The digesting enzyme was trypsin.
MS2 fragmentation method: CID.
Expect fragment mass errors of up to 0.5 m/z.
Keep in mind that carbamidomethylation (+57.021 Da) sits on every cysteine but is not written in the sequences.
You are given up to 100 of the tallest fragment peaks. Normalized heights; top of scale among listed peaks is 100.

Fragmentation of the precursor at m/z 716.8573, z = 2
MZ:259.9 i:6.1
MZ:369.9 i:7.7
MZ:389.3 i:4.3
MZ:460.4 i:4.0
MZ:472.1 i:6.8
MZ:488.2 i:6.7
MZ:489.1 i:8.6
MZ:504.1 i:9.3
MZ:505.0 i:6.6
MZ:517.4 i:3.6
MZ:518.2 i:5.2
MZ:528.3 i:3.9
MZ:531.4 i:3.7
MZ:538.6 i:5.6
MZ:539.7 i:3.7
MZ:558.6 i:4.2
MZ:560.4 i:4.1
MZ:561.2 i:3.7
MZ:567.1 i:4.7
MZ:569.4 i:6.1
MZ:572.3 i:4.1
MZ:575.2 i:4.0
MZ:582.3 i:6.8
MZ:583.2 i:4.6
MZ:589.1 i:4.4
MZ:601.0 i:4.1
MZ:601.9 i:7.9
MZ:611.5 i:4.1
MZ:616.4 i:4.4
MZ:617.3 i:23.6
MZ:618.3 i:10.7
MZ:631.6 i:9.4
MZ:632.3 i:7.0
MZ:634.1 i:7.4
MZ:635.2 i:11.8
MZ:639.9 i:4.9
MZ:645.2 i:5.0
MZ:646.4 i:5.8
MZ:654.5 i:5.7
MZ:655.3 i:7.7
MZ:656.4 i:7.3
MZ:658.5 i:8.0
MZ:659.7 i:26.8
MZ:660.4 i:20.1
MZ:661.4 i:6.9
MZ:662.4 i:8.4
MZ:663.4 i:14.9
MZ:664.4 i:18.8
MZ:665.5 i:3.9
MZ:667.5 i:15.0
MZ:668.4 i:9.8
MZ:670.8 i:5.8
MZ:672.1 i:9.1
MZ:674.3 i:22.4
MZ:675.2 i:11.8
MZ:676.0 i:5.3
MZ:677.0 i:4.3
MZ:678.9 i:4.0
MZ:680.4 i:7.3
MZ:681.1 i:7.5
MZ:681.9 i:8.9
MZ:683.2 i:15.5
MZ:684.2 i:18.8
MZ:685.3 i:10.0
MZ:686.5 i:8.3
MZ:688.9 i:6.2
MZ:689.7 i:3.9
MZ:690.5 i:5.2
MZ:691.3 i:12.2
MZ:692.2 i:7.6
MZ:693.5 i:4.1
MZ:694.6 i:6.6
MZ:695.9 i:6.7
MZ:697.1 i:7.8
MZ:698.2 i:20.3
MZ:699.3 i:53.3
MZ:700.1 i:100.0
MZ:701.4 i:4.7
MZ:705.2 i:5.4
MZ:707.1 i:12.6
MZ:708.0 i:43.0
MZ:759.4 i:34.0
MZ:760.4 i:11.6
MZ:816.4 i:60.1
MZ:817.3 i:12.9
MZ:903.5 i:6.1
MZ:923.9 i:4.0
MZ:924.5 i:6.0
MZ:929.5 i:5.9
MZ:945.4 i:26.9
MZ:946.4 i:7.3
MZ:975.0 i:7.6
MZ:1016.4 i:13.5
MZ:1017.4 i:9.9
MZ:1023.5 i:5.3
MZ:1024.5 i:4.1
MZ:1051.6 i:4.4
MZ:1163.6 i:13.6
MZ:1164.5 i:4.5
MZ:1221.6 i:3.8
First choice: VAVFAEGPSAEEAR (99%)
Modifications: none
Theoretical neutral mass: 1431.6994 Da
Precursor error: +0.4 ppm
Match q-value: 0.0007
Measured neutral mass: 1431.700 Da
Order not fixed by the main ion series: A2-V3, S9-A10, E11-R14
What each peak is:
389.3 a4
460.4 a5
488.2 b5
504.1 y4
617.3 b6
618.3 b6 isotope
646.4 a7
662.4 y6
667.5 y13^2+
674.3 b7
675.2 b7 isotope
708.0 parent-18^2+
759.4 y7
760.4 y7 isotope
816.4 y8
817.3 y8 isotope
929.5 b10
945.4 y9
946.4 y9 isotope
1016.4 y10
1017.4 y10 isotope
1163.6 y11
1164.5 y11 isotope